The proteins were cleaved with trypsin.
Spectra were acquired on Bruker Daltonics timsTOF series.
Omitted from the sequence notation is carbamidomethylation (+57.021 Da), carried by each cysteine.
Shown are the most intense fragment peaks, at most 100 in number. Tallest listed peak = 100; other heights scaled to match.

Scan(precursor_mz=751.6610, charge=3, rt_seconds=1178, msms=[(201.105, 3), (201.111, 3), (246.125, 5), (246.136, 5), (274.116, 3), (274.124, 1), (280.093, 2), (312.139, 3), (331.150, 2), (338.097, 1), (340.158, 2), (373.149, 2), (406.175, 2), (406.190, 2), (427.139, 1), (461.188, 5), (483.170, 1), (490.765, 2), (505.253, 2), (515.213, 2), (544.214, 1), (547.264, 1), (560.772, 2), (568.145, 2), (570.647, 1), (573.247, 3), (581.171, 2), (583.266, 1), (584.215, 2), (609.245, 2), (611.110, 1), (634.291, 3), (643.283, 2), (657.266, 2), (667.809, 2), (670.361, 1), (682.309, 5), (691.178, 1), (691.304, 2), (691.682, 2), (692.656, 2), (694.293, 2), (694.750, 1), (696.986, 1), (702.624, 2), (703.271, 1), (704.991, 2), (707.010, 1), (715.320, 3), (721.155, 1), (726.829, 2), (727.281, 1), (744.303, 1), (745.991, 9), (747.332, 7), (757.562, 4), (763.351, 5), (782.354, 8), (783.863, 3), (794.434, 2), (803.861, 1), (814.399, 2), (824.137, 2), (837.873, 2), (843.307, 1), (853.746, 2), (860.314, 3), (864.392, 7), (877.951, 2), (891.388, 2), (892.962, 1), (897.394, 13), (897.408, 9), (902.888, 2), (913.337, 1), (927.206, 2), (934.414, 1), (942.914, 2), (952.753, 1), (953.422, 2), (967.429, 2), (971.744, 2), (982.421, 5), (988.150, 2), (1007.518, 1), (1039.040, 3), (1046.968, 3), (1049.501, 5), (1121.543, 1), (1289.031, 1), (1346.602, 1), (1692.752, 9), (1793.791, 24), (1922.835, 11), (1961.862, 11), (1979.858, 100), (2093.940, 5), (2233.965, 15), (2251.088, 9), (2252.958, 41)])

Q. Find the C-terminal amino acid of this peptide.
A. The residue is arginine (R).

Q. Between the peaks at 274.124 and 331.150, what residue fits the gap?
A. Between the peaks lies a gap of 57.026, matching glycine (G), for which the residue mass is 57.021.

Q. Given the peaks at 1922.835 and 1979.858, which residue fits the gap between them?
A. The gap amounts to 57.023; the matching residue is glycine (G) at residue mass 57.021.

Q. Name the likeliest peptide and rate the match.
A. CIGETEAENEAGKTEEVCAR
Chance of being right: 99%
Competing matches: n/a

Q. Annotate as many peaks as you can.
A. a2 = 246.125; b2 = 274.124; b3 = 331.150; y3 = 406.190; y4 = 505.253; y10²⁺ = 560.772; y5 = 634.291; y12²⁺ = 682.309; precursor-NH3³⁺ = 745.991; y6 = 763.351; y14²⁺ = 782.354; y15-H2O²⁺ = 837.873; y7 = 864.392; y16²⁺ = 897.408; y17-NH3²⁺ = 953.422; y19²⁺ = 1046.968; y9 = 1049.501; y12-NH3 = 1346.602; y15 = 1692.752; y16 = 1793.791; y17 = 1922.835; y18-H2O = 1961.862; y18 = 1979.858; precursor = 2252.958